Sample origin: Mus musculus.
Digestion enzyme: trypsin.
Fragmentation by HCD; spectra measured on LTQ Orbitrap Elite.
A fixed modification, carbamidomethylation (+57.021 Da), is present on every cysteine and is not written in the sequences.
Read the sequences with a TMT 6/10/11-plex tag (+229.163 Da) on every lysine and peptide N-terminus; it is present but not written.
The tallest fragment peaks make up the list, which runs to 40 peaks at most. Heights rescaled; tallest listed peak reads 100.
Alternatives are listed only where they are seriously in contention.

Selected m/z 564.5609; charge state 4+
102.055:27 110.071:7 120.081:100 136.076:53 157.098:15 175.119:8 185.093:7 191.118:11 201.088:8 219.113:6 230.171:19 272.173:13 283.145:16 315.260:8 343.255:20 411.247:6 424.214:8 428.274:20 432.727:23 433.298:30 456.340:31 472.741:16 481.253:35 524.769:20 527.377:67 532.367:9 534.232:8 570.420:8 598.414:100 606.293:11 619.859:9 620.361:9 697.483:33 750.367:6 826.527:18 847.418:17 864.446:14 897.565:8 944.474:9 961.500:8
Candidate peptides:
#1 LLAAVEAFYSPPSHDRPR (very strong)
Mass error: +3.7 ppm
Cleavages seen: 13 of 17
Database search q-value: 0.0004
From protein: Calcium homeostasis endoplasmic reticulum protein (Cherp, Q8CGZ0)
Protein's organism: Mus musculus
Ion assignments:
102.055 27 Imm-E
110.071 7 Imm-H
120.081 100 Imm-F
136.076 53 Imm-Y
157.098 15 int(SP-CO)
175.119 8 y1
185.093 7 int(SP)
191.118 11 int(AF-CO)
201.088 8 int(EA)
219.113 6 int(AF)
230.171 19 intact tag
272.173 13 y2
283.145 16 ?
315.260 8 a1
343.255 20 b1
411.247 6 y3-NH3
424.214 8 y7-NH3++
428.274 20 y3
432.727 23 y7++
433.298 30 ?
456.340 31 b2
472.741 16 y8-NH3++
481.253 35 y8++
524.769 20 y9++
527.377 67 b3
532.367 9 ?
534.232 8 int(PPSHD)
570.420 8 a4
598.414 100 b4
606.293 11 ?
619.859 9 ?
620.361 9 ?
697.483 33 b5
750.367 6 y6-NH3
826.527 18 b6
847.418 17 y7-NH3
864.446 14 y7
897.565 8 b7
944.474 9 y8-NH3
961.500 8 y8